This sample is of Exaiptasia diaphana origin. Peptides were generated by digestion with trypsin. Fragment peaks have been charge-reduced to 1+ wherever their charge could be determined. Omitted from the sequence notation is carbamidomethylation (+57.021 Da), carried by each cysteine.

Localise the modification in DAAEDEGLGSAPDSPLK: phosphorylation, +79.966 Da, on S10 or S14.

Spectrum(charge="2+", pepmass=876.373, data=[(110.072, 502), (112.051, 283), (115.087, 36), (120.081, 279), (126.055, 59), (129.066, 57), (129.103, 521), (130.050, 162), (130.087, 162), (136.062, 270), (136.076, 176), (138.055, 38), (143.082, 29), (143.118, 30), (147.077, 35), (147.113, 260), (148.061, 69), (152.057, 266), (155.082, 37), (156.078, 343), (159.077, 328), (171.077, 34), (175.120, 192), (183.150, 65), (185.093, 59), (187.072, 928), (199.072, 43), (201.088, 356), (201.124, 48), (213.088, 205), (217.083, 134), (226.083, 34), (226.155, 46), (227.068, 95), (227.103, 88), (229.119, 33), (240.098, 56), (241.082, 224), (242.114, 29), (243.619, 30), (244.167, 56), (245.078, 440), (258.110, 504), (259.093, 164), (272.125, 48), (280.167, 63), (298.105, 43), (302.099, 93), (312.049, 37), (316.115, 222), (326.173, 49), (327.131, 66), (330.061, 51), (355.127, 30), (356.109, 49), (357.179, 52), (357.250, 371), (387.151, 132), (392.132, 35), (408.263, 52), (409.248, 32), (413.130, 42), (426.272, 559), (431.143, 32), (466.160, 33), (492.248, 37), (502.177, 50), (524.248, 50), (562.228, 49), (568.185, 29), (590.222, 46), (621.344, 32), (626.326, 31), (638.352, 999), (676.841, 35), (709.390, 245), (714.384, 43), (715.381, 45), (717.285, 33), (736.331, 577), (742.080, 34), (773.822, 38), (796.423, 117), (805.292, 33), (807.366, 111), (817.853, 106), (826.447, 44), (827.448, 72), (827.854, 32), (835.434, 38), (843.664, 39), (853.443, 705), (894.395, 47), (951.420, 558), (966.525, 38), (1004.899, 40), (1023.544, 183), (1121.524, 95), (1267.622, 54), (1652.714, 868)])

The site of modification is S14; the peptide is DAAEDEGLGSAPDS[Phospho]PLK. y6 at 736.331 and y7 at 807.366: consistent with S14, not with S10.

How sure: confident, 99%
Fragment matches:
* 115.087 = internal AA-CO
* 129.103 = y1-H2O
* 130.087 = y1-NH3
* 143.082 = internal AA
* 147.113 = y1
* 159.077 = a2
* 185.093 = internal PD-CO
* 187.072 = b2
* 201.088 = internal AE
* 213.088 = internal PD
* 217.083 = internal ED-CO
* 227.068 = internal ED-H2O
* 240.098 = b3-H2O
* 245.078 = internal ED
* 258.110 = b3
* 272.125 = internal AAE
* 298.105 = internal AED-H2O
* 302.099 = internal DEG
* 316.115 = internal AED
* 357.179 = internal EGLG
* 357.250 = y3
* 387.151 = b4
* 426.272 = y4-H3PO4
* 431.143 = internal EDEG
* 502.177 = b5
* 524.248 = y4
* 590.222 = internal PDS[Phospho]PL
* 638.352 = y6-H3PO4
* 709.390 = y7-H3PO4
* 736.331 = y6
* 796.423 = y8-H3PO4
* 807.366 = y7
* 853.443 = y9-H3PO4
* 894.395 = y8
* 951.420 = y9
* 966.525 = y10-H3PO4
* 1023.544 = y11-H3PO4
* 1121.524 = y11
* 1267.622 = y13-H3PO4